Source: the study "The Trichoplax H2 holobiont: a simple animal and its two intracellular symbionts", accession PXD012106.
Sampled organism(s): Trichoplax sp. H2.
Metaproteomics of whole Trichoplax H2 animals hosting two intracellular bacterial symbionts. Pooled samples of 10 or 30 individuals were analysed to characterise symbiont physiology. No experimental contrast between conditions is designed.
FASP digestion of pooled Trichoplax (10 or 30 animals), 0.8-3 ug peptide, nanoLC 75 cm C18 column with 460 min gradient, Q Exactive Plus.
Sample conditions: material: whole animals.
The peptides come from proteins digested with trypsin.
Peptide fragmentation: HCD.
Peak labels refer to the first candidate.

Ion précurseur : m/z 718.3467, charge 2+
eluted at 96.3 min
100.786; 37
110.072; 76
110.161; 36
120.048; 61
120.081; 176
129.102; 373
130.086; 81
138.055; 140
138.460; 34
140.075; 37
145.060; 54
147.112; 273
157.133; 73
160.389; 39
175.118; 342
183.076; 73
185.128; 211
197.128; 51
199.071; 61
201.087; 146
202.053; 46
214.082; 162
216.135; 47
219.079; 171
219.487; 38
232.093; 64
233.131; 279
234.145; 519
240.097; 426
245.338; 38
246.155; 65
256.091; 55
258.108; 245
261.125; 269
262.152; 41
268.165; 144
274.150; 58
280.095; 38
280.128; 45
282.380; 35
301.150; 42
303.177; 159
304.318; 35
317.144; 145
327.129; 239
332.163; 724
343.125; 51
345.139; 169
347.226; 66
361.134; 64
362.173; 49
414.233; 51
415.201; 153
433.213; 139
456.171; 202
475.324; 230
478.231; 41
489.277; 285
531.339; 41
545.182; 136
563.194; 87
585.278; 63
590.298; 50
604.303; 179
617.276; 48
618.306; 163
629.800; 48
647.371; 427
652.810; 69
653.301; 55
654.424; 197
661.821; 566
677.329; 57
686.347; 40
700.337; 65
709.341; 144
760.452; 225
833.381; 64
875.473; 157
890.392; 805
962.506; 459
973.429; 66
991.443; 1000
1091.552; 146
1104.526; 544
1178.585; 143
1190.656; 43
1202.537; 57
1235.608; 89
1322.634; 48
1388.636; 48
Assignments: y1 = 147.112; y2 = 234.145; y3 = 347.226; y4 = 475.324; y6 = 647.371; y7 = 760.452; y8 = 875.473; y9 = 962.506; y10 = 1091.552; y11 = 1178.585; y12 = 1235.608; y12(2+) = 618.306; y13 = 1322.634; y13(2+) = 661.821; b2 = 201.087; b3 = 258.108; b4 = 345.139; b12 = 1202.537; y1-H2O = 129.102; y1-NH3 = 130.086; y2-H2O = 216.135; y13-H2O(2+) = 652.810; y13-NH3(2+) = 653.301; b2-H2O = 183.076; b3-H2O = 240.097; b4-H2O = 327.129; b5-H2O = 456.171; a4 = 317.144; p-H2O(2+) = 709.341; SGS-H2O internal = 214.082; SGS internal = 232.093; GDK internal = 301.150; SGSE internal = 361.134; IGDK internal = 414.233
Top hit: [Acetyl]-ASGSESDIGDKISK (secure, 99%)
Mods: acetylation on the N-terminus
Molecular formula: C58H98N16O26
Theoretical neutral mass: 1434.6838 Da
Precursor mass error: -3.5 ppm
Share of listed intensity explained: 44%
From protein: DUF4440 domain-containing protein (TRIADDRAFT_63785, B3RT32)
Observed mass: 1434.679 Da